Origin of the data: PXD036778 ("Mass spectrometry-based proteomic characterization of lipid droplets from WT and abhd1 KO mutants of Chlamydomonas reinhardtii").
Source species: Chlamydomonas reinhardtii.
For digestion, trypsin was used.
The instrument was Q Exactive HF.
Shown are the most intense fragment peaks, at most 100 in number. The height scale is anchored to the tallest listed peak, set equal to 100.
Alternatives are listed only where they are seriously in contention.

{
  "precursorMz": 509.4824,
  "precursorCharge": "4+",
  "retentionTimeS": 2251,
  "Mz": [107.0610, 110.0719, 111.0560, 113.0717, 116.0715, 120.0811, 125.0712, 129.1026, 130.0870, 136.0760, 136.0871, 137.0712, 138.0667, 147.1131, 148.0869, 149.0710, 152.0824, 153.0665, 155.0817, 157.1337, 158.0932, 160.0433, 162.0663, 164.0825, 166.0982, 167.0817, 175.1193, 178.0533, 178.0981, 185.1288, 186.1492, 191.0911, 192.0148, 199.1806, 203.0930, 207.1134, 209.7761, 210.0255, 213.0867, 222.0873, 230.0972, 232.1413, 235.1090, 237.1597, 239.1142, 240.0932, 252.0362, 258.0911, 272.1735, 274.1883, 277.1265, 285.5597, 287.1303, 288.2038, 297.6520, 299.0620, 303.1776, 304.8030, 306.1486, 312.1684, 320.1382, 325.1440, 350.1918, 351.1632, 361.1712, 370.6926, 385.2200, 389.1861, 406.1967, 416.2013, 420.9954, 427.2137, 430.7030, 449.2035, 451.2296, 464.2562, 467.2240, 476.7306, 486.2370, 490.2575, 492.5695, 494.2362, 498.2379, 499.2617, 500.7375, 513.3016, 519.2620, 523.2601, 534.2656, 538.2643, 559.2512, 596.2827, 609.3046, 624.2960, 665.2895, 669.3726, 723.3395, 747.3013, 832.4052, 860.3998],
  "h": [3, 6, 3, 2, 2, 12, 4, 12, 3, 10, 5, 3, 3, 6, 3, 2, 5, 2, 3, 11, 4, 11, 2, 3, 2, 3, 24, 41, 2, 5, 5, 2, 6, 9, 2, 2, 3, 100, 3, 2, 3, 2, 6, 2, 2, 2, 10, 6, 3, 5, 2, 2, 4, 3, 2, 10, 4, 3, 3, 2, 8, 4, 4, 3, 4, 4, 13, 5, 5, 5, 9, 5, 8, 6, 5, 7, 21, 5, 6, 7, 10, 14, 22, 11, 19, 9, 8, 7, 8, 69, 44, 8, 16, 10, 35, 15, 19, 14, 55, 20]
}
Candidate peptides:
1. GATHADAVHPC[+57.0215]PDPAAYER - almost certain
PTMs: carbamidomethylation on C11
Monoisotopic mass: 2033.9014 Da
Mass error: -0.4 ppm
Bond coverage: 9 of 18
Protein's organism: Chlamydomonas reinhardtii
Precursor neutral mass: 2033.900 Da
Residues whose order the peaks leave open: G1-D6, A7-V8, P10-C11, P12-D13, Y17-E18
Explained peaks:
538.2643  y4
832.4052  a9
559.2512  b11^2+
665.2895  b13^2+
175.1193  y1
467.2240  y3
860.3998  b9
723.3395  b8
609.3046  y5
136.0760  imm Y
430.7030  b9^2+
110.0719  imm H
158.0932  y1-NH3
287.1303  y2-NH3
111.0560  b2-H2O
306.1486  int AAY
277.1265  b6^2+